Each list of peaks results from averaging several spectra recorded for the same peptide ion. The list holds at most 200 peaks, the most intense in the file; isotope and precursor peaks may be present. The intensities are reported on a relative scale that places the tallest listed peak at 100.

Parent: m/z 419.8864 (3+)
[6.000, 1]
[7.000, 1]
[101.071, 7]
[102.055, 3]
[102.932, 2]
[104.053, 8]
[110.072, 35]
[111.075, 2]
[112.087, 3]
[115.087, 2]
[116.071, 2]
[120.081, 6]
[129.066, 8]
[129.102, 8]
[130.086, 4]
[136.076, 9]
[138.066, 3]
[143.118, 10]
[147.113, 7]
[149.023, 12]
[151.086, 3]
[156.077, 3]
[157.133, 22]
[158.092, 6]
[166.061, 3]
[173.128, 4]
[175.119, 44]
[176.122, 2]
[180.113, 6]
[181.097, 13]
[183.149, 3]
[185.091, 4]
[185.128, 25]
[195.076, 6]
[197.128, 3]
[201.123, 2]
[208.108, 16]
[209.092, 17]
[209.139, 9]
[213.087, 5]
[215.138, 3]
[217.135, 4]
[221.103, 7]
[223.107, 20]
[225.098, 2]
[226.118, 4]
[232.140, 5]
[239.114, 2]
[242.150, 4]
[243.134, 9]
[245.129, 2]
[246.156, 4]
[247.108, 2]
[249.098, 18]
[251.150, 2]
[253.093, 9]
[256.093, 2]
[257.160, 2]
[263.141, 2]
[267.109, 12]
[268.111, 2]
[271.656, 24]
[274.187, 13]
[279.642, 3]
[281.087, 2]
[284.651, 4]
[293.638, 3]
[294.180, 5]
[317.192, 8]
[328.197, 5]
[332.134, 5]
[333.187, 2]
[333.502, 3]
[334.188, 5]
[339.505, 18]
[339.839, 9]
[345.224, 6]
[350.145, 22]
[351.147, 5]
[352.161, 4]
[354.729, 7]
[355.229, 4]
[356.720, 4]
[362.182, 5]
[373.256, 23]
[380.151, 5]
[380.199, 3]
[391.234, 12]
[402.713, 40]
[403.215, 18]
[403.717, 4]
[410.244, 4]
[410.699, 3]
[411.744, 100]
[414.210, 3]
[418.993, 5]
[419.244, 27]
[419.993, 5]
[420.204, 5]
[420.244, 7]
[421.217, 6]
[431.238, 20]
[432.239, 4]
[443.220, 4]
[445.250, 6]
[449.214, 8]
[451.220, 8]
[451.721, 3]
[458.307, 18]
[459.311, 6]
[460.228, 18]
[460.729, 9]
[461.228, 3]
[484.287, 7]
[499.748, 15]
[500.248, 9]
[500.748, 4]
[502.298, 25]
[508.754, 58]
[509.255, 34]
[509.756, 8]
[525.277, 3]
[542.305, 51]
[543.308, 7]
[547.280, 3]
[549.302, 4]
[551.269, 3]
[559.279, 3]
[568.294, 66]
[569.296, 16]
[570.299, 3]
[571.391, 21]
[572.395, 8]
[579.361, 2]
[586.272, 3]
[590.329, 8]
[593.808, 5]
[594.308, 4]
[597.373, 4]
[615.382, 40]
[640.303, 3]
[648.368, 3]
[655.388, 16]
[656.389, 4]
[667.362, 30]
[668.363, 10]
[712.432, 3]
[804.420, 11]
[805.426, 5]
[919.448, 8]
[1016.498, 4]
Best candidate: AGLPDHVHNAAR [99%]
Elemental formula: C53H84N20O16
Bond coverage: 11 of 11
From protein: Trimethylamine-N-oxide reductase 1 (torA, P33225)
Stretches of unproven order: none
Labelled peaks: a2 101.071; imm(H) 110.072; imm(H) 13C 111.075; imm(R-NH3) 112.087; b2 129.066; y1-NH3 158.092; y1 175.119; y1 13C 176.122; b3 242.150; y2 246.156; y5++ 284.651; y3 317.192; y6++ 334.188; y9+++ 339.505; y9+++ 13C 339.839; int(PDH) 350.145; int(PDH) 13C 351.147; int(DHV) 352.161; y7++ 402.713; y7++ 13C 403.215; y7++ 13C2 403.717; b8++ 414.210; y4 431.238; y4 13C 432.239; int(PDHV) 449.214; y8-H2O++ 451.220; y8-H2O++ 13C 451.721; y8++ 460.228; y8++ 13C 460.729; y8++ 13C2 461.228; y9-H2O++ 499.748; y9-H2O++ 13C 500.248; y9-H2O++ 13C2 500.748; y9++ 508.754; y9++ 13C 509.255; y9++ 13C2 509.756; y5-NH3 551.269; y5 568.294; y5 13C 569.296; y5 13C2 570.299; int(PDHVH) 586.272; y11++ 593.808; y11++ 13C 594.308; y6 667.362; y6 13C 668.363; y7 804.420; y7 13C 805.426; y8 919.448; y9 1016.498

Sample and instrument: Organism of origin: Escherichia coli. Fragmentation by HCD.